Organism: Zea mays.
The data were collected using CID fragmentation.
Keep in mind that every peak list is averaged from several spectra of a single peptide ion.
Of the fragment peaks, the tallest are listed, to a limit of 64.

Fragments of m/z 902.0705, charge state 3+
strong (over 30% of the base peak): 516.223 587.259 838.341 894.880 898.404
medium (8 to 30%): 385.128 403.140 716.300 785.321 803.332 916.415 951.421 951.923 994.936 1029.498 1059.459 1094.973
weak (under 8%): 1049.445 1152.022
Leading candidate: (ac)-ASSDLAESLLPGGGGGASASHDEYEER - 0.90
PTMs: acetylation on the N-terminus | Theoretical neutral mass: 2703.1896 Da | Share of listed intensity explained: 97% | Residues the ladder does not order: A1-D4, P11-R27
Fragment ions: 385.128 b4-H2O, 403.140 b4, 516.223 b5, 587.259 b6, 716.300 b7, 785.321 b8-H2O, 803.332 b8, 838.341 y17 2+, 894.880 y18 2+, 898.404 b9-H2O, 916.415 b9, 951.421 y19 2+, 951.923 y19 2+ M+1, 994.936 y20 2+, 1029.498 b10, 1059.459 y21 2+, 1094.973 y22 2+